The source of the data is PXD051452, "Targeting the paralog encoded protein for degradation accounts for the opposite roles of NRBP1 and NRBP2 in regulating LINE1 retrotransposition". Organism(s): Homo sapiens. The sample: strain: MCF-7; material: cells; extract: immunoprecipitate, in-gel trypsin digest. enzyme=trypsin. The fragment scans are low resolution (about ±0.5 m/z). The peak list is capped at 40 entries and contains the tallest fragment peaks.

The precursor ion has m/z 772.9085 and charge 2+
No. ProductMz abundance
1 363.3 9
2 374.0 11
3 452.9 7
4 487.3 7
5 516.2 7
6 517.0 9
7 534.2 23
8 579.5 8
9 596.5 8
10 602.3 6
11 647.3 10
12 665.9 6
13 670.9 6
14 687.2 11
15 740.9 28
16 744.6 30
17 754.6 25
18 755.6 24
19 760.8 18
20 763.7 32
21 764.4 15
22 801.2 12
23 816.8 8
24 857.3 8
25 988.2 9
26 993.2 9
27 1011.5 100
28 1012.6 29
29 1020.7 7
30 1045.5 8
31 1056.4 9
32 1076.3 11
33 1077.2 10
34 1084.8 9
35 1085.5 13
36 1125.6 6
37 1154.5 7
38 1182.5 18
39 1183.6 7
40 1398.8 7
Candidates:
- M(ox)SQGNPGLGSLLNIK - 99%
Mods: oxidation on M1
Formula: C65H113N19O22S
Theoretical neutral mass: 1543.8028 Da
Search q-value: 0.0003
Species: Homo sapiens
Neutral mass: 1543.802 Da
Order not shown by the fragments: M1-Q3, P6-G7, S10-L11, N13-I14
Peak identities: 374.0 -> y3; 487.3 -> y4; 516.2 -> b5-H2O; 517.0 -> b5-NH3; 534.2 -> b5; 687.2 -> y6; 744.6 -> y7; 763.7 -> precursor-H2O^2; 801.2 -> b8; 857.3 -> y8; 1011.5 -> y10; 1012.6 -> y10 isotope; 1125.6 -> y11; 1154.5 -> b12-NH3; 1182.5 -> y12; 1183.6 -> y12 isotope; 1398.8 -> b14